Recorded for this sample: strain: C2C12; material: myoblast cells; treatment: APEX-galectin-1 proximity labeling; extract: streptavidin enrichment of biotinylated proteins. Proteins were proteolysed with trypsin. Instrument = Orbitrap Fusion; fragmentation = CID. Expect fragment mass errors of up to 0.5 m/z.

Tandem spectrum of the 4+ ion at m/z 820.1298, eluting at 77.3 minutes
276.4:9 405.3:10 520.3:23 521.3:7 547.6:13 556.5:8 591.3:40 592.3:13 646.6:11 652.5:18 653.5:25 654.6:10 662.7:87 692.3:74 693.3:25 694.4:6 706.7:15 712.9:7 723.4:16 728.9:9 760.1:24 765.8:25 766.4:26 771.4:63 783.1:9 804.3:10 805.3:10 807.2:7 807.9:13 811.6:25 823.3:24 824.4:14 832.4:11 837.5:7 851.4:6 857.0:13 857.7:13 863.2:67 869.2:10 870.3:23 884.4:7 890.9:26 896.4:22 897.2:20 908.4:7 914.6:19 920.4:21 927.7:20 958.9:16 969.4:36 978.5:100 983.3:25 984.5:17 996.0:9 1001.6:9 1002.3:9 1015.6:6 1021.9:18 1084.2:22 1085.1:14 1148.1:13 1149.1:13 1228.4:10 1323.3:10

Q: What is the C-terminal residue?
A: The residue is arginine (R).

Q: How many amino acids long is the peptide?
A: It contains 26 residues.

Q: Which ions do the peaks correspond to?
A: 405.3 = y3 +ETR | 520.3 = y4 +D | 692.3 = y6 +TA | 823.3 = y7 +M | 556.5 = y9²⁺ +QC(cam) | 662.7 = y11²⁺ +PD | 712.9 = y12²⁺ +T | 869.2 = y15²⁺ +PSE | 771.4 = b11²⁺ | 863.2 = b13²⁺ +PS | 927.7 = b14²⁺ +E | 1084.2 = b17²⁺ +TPD | 723.4 = b17³⁺ | 1148.1 = b18²⁺ +Q | 1228.4 = b19²⁺ +C(cam) | 920.4 = b22³⁺ +MTA | 805.3 = y7-H2O | 591.3 = y5 or b5 | 896.4 = y21³⁺ or b21³⁺ | 969.4 = b15-H2O²⁺ or b15-NH3²⁺ | 978.5 = b15²⁺ or y23³⁺ | 521.3 = y4 13C | 693.3 = y6 13C

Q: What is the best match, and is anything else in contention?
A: SQEM(ox)VHLVNK(tmt)EPSETPDQC(cam)MTADETR
Estimated probability: 98%

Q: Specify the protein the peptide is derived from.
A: CD44 antigen (Cd44, P15379), residues 742 to 767.

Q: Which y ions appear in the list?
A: y3, y4, y6, y7, y9, y11, y12 and y15.

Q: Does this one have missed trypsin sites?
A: No cut occurred after K10, so the count is 1.